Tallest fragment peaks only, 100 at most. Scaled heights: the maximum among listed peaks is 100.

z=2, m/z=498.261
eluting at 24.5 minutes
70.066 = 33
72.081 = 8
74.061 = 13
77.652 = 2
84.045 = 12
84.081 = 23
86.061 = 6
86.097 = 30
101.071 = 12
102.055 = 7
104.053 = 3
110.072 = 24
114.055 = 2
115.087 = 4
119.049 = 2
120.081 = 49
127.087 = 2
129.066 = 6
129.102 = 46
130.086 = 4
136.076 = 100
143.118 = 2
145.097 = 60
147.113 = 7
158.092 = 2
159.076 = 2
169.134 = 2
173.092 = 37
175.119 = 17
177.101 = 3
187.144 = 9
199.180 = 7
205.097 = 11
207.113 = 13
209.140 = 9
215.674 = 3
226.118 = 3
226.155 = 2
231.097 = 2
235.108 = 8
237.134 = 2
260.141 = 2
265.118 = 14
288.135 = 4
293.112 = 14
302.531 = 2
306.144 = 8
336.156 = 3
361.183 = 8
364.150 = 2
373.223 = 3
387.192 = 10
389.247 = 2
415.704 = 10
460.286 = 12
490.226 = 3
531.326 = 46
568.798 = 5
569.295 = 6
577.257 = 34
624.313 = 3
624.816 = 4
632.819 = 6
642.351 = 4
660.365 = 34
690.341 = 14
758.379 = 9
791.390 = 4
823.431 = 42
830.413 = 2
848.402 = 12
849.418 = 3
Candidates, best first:
- TAYEAATLR	0.99
Chemical formula: C43H70N12O15
Theoretical neutral mass: 994.5084 Da
Protein: FMNH2-utilizing oxygenase (FRAAL4885, Q0RG63)
Residues the ladder does not order: T1-A2, T7-L8
Fragment assignments: [(136.076, "imm. Y"), (145.097, "a(2)"), (531.326, "y(5)"), (823.431, "y(7)"), (173.092, "b(2)"), (660.365, "y(6)"), (86.097, "imm. L/I"), (175.119, "y(1)"), (265.118, "internal YE-CO"), (293.112, "internal YE"), (74.061, "a(1)"), (207.113, "internal AY-CO"), (460.286, "y(4)"), (84.045, "imm. E-H2O"), (235.108, "internal AY"), (102.055, "imm. E"), (642.351, "y(6)-H2O"), (336.156, "b(3)"), (389.247, "y(3)"), (364.150, "internal AYE"), (158.092, "y(1)-NH3")]

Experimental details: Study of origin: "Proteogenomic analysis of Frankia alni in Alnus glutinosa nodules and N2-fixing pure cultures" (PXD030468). The sample is from Frankia alni. Conditions of this sample: strain: ACN14a. Digested with trypsin. Analysis was carried out on Q Exactive HF.